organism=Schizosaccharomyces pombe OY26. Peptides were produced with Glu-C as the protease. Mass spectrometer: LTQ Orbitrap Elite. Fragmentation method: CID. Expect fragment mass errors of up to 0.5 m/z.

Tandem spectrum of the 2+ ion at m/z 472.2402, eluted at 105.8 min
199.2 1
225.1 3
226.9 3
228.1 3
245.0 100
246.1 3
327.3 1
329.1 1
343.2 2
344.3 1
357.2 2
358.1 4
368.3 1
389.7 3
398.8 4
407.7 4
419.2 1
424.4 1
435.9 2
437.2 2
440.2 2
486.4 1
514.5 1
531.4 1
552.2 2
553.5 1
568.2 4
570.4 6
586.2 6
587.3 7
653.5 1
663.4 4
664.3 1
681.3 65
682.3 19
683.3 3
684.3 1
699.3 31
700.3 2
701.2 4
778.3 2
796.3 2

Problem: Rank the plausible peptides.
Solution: [Acetyl]-SLNTQIPE (very strong)

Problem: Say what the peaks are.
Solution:
225.1,b2-H2O
226.9,y2-H2O
245.0,y2
358.1,y3
440.2,b4-H2O
568.2,b5-H2O
586.2,b5
587.3,y5
681.3,b6-H2O
699.3,b6
700.3,b6 13C
701.2,y6